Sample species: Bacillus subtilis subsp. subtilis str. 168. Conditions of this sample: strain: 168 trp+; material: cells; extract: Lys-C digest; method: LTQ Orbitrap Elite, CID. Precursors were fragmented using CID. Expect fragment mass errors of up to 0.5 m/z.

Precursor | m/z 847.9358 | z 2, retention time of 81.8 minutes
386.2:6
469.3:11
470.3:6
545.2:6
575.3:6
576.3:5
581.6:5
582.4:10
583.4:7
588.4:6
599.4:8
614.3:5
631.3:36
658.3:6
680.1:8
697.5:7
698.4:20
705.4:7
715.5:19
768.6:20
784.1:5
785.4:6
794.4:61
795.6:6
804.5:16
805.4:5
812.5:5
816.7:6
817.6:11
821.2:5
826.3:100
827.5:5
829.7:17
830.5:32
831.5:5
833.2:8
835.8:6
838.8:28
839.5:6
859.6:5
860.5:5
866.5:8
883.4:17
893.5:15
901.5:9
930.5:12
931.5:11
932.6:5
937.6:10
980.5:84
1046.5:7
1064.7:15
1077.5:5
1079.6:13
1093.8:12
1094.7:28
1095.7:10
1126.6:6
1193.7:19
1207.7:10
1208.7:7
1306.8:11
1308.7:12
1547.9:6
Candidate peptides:
1. SDSVLNVSVYPSK[Carbamyl]EK, 75%
2. SDSVLNVSVYPSKEK[Carbamyl], 10%
These differ only in where the modification sits.
From protein: Cell wall-associated protease (wprA, P54423)
Taxon: Bacillus subtilis
Precursor neutral mass: 1693.857 Da
Interpreted peaks (best match): 599.4 is b6-NH3+, 614.3 is y5-NH3+, 631.3 is y5+, 698.4 is b7-NH3+, 715.5 is b7+, 785.4 is b8-NH3+, 794.4 is y6+, 795.6 is y6+ isotope, 804.5 is y14++, 838.8 is precursor-H2O++, 883.4 is b9-H2O+, 893.5 is y7+, 901.5 is b9+, 980.5 is y8+, 1046.5 is b10-H2O+, 1064.7 is b10+, 1079.6 is y9+, 1193.7 is y10+, 1306.8 is y11+